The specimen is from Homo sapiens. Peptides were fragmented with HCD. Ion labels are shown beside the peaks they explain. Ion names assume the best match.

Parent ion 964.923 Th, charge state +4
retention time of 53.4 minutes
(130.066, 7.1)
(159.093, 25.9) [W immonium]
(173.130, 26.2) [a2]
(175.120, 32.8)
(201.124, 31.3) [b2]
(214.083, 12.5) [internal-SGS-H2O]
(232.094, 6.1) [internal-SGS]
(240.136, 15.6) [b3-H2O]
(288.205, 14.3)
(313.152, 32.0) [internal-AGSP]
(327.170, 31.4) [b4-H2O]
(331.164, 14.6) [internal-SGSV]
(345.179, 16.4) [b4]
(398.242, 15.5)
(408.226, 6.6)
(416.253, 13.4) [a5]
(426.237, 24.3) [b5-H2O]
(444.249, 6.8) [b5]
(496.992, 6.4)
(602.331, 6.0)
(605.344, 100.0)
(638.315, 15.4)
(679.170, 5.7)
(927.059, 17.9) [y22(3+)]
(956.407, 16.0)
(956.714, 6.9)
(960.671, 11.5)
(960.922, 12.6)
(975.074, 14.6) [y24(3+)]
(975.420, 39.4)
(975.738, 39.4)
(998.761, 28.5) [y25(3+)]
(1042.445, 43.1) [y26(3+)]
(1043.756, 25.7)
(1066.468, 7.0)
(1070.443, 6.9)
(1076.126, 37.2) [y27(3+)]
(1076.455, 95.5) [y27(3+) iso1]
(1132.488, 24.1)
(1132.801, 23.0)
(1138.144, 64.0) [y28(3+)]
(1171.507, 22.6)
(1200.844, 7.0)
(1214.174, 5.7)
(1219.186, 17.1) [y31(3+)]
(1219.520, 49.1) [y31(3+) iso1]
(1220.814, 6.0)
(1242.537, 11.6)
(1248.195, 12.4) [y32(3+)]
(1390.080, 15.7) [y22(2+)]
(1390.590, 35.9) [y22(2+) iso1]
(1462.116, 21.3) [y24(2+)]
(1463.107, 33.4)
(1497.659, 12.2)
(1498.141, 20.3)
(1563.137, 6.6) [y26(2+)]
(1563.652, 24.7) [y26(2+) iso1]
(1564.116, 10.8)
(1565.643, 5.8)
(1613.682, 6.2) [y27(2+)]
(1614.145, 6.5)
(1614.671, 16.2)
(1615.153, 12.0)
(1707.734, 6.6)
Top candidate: LSGSVWTMAGSPC[Carbamidomethyl]TTC[Carbamidomethyl]KC[Carbamidomethyl]KNGRVC[Carbamidomethyl]C[Carbamidomethyl]SVDFEC[Carbamidomethyl]LQ via the M+1 peak (toss-up) or LSGSVWTMAGSPC[Carbamidomethyl]TTC[Carbamidomethyl]KC[Carbamidomethyl]KN[Deamidated]GRVC[Carbamidomethyl]C[Carbamidomethyl]SVDFEC[Carbamidomethyl]LQ (long shot) or LSGSVWTMAGSPC[Carbamidomethyl]TTC[Carbamidomethyl]KC[Carbamidomethyl]KNGRVC[Carbamidomethyl]C[Carbamidomethyl]SVDFEC[Carbamidomethyl]LQ[Deamidated] (long shot)
Organism: Homo sapiens; Neutral mass: 3855.663 Da (M+1 peak)